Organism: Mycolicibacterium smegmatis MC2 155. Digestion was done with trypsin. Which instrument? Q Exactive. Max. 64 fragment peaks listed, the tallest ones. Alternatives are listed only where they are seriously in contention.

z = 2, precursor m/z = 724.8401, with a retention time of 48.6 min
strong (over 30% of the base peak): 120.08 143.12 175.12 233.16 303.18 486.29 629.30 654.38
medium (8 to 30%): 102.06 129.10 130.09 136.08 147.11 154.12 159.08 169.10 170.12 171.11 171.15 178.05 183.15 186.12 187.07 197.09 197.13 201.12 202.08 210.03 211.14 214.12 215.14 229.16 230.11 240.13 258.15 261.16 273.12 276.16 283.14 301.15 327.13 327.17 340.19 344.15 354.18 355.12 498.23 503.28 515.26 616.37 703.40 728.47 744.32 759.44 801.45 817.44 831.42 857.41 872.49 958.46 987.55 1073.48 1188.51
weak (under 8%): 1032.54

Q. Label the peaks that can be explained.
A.
175.12	y1 +R
303.18	y2 +Q
515.26	y4 +PD
629.30	y5 +N
744.32	y6 +D
857.41	y7 +I
958.46	y8 +T
1073.48	y9 +D
1188.51	y10 +D
261.16	b2 +FI
498.23	y4-NH3
233.16	a2
327.13	internal DNP
120.08	Imm-F

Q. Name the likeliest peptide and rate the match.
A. FIDDTIDNPDQR
How sure: secure, 99%

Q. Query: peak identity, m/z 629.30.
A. The ion at m/z 629.30 is y5, corresponding to the last 5 residues (NPDQR), charge 1+.

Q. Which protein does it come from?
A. ABC transporter domain protein (MSMEI_3568, I7GA58), residues 174 to 185.

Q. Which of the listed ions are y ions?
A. y1, y2, y4, y5, y6, y7, y8, y9 and y10.